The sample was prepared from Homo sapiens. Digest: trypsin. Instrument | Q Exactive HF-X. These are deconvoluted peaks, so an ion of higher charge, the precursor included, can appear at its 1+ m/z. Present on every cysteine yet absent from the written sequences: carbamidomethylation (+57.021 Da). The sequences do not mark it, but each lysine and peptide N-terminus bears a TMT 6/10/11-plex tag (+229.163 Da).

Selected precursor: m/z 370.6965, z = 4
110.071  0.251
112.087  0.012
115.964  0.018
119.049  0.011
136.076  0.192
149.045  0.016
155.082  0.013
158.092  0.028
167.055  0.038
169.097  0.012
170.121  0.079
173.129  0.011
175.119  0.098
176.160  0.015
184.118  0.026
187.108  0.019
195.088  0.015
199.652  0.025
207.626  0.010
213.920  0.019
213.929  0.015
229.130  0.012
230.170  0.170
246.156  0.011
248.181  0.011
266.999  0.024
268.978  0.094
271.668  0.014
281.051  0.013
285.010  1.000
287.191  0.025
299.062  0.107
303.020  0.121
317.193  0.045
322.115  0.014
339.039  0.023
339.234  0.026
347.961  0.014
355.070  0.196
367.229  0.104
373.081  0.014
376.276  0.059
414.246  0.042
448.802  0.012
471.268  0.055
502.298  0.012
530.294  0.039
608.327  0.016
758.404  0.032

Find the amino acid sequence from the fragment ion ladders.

Since the precursor at m/z 370.6965 has charge 4+, its neutral mass is 1478.757 Da.

Start at 19.018 (water plus a proton) and follow the y series from the C-terminus:
y1 175.119: +156.101 = R
y2 246.156: +71.037 = A
y3 317.193: +71.037 = A
y4 414.246: +97.053 = P
y5 471.268: +57.022 = G
y6 608.327: +137.059 = H
Between the last y ion and the whole peptide (MH+): 871.44 = a gap (residues unknown)

Beginning at a proton (1.007), read the b ions from the N-terminus:
b1 367.229: +366.222 = H with the terminal +229.16
b2 530.294: +163.065 = Y
b4 758.404: +228.110 = a gap that may be D + L/I, or E + V, or M + P (this step gives no order)

Given the precursor mass, the b ion at 758.404 and the y ion at 608.327 break bonds that are 114.04 apart: N

What the steps support is HY<gap 228.110>NHGPAAR; they leave the rest open.

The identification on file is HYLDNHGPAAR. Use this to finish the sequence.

LD weighs 228.111, for the gap of 228.110.
The peptide's calculated mass is 1478.758 Da.

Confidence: 0.99
Ion assignments:
- 175.119: y1
- 246.156: y2
- 317.193: y3
- 414.246: y4
- 207.626: y4^2
- 471.268: y5
- 608.327: y6
- 367.229: b1
- 184.118: b1^2
- 530.294: b2
- 758.404: b4
- 158.092: y1-NH3
- 229.130: y2-NH3
- 339.234: a1
- 502.298: a2
- 110.071: imm. H
- 112.087: imm. R-NH3
- 136.076: imm. Y
- 230.170: cleaved tag